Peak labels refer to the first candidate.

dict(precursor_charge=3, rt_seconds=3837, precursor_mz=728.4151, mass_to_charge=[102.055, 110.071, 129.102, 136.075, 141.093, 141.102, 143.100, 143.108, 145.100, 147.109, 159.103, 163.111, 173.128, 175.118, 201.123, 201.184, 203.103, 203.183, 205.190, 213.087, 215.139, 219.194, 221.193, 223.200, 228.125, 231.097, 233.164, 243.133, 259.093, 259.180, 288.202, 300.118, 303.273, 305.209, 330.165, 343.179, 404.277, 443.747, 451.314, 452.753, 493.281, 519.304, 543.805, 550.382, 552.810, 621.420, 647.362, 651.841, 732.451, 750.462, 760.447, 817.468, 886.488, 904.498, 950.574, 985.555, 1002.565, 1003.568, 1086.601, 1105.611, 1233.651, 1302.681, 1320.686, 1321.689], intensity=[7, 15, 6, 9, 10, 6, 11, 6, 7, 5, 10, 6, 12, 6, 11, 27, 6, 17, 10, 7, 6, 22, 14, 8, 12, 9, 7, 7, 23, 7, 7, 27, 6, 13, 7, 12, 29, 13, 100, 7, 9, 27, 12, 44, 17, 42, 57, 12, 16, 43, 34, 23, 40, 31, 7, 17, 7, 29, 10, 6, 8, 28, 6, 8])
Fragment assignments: y_1 451.314; y_2 550.382; y_3 621.420; y_4 750.462; y_6 950.574; b_1 404.277; b_2 519.304; b_3 647.362; b_4 760.447; b_5 817.468; b_6 904.498; b_7 1003.568; b_9 1233.651; b_10 1320.686; y_4-H2O 732.451; b_6-H2O 886.488; b_7-H2O 985.555; b_8-H2O 1086.601; b_10-H2O 1302.681; internal VT-CO 173.128; internal VT 201.123; internal TE-CO 203.103; internal TE-H2O 213.087; internal IE-CO 215.139; internal TE 231.097; internal IE 243.133; internal VTE 330.165; immonium E 102.055; intact tag 305.209; b_10 13C 1321.689
Likeliest peptide: (itraq8)-VN(deam)QIGSVTESIEAVK(itraq8) (0.99)
Mods: an iTRAQ 8-plex tag on the N-terminus, deamidation on N2 and an iTRAQ 8-plex tag on K15 | Molecular formula: C81[13C]14H163N23[15N]2O32 | Explained intensity: 64% | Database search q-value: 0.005 | Stretches of unproven order: T8-E9

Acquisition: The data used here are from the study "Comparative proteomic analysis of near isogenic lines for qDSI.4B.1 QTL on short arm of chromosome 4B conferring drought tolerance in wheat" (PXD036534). Material from Triticum aestivum was analysed. Conditions of this sample: strain: near-isogenic line pair qDSI.4B.1-8; material: flag leaf; time: 7 days after anthesis; fraction: 8. Proteolysis: trypsin. Measured on Q Exactive HF.